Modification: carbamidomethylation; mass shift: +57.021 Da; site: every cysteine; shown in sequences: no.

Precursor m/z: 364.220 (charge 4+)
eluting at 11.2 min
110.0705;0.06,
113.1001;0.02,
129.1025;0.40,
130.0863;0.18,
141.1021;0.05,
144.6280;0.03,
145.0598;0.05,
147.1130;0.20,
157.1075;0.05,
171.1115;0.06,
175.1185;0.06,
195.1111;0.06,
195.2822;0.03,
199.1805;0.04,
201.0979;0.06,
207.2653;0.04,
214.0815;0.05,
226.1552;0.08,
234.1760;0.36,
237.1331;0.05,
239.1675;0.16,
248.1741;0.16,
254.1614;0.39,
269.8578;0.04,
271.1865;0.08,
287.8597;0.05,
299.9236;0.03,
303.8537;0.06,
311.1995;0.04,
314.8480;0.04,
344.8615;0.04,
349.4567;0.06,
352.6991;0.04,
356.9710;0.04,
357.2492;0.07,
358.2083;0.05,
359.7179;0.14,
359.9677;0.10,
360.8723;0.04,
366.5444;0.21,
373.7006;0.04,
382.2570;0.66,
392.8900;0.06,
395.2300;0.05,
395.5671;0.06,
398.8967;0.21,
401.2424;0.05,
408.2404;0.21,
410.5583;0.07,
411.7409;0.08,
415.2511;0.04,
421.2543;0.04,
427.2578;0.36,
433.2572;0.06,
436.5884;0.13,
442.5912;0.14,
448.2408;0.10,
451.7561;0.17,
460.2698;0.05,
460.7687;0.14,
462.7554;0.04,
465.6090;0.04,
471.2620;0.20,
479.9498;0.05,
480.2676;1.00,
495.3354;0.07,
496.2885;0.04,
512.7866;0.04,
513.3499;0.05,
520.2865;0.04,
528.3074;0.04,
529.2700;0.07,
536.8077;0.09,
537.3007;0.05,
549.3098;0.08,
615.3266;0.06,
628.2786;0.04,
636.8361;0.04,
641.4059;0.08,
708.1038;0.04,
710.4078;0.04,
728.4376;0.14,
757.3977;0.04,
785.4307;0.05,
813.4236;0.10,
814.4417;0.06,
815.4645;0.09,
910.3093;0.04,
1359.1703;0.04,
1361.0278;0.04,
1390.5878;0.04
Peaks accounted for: y1 +K (147.1130), y3 +PI (357.2492), y4 +R (513.3499), y5 +Q (641.4059), y6 +S (728.4376), y7 +S (815.4645), y7++ (408.2404), y8++ +S (451.7561), y9++ +G (480.2676), y10++ +I (536.8077), y10+++ (358.2083), y12+++ +PK (433.2572), b2 +RP (254.1614), b3 +K (382.2570), b4 +I (495.3354), b4++ (248.1741), b9++ (471.2620), b10++ +R (549.3098), b10+++ (366.5444), b11+++ +P (398.8967), b12+++ +I (436.5884), y1-H2O (129.1025), y1-NH3 (130.0863), b2-NH3 (237.1331), b4-H2O++ (239.1675), b6-H2O++ (311.1995), p-H2O++++ (359.7179), p-NH3++++ (359.9677), internal GS (145.0598), internal IG (171.1115), internal PK (226.1552)
Shortlist:
1) RPKIGSSSQRPIK, probability 0.99
Formula: C62H112N22O18; Explained intensity: 60%; Cleavages seen: 12 of 12; Observed mass: 1452.851 Da; Stretches of unproven order: none

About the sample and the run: Recorded for this sample: run type: standard. Ions fragmented via HCD. Origin: chemical peptide synthesis.